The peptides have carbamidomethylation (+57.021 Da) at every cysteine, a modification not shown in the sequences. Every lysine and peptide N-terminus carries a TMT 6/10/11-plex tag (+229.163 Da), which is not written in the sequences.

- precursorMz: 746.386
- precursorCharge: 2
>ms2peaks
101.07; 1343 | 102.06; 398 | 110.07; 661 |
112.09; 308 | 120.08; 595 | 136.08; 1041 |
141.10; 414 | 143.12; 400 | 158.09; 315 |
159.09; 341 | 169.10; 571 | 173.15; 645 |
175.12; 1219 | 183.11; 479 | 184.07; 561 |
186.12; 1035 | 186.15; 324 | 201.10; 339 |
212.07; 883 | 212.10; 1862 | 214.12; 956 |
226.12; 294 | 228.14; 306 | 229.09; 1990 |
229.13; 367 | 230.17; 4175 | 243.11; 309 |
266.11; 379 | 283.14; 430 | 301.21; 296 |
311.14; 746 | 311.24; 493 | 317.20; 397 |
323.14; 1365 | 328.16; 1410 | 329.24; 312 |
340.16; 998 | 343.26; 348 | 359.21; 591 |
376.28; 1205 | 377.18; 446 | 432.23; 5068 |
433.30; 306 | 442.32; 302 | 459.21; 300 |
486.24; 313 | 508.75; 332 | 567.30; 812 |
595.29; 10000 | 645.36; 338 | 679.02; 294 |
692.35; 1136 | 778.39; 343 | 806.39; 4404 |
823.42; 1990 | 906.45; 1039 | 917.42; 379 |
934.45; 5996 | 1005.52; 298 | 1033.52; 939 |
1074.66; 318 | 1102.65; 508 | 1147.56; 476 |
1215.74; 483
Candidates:
1) SDYPNQVNNVL: 99%
Modifications: only the fixed ones | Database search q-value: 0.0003 | Observed mass: 1490.757 Da
Identified fragments: 101.07 is Imm-Q | 136.08 is Imm-Y | 186.12 is internal VN-CO | 201.10 is internal NN-CO | 212.10 is internal PN | 214.12 is internal VN | 228.14 is internal QV | 229.09 is internal NN | 230.17 is intact tag | 243.11 is internal NQ | 317.20 is b1 | 328.16 is internal VNN | 340.16 is internal PNQ | 432.23 is b2 | 567.30 is a3 | 595.29 is b3 | 692.35 is b4 | 778.39 is a5 | 806.39 is b5 | 906.45 is a6 | 917.42 is b6-NH3 | 934.45 is b6 | 1005.52 is a7 | 1033.52 is b7 | 1147.56 is b8

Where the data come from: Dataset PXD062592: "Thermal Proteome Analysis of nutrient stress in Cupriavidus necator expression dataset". The specimen is from Cupriavidus necator H16. Conditions of this sample: strain: H16; material: cells. The proteins had been digested by trypsin. The mass spectrometer used for acquisition was Q Exactive. Multiply charged fragments may be listed at their singly charged m/z, since the data were charge-deconvoluted.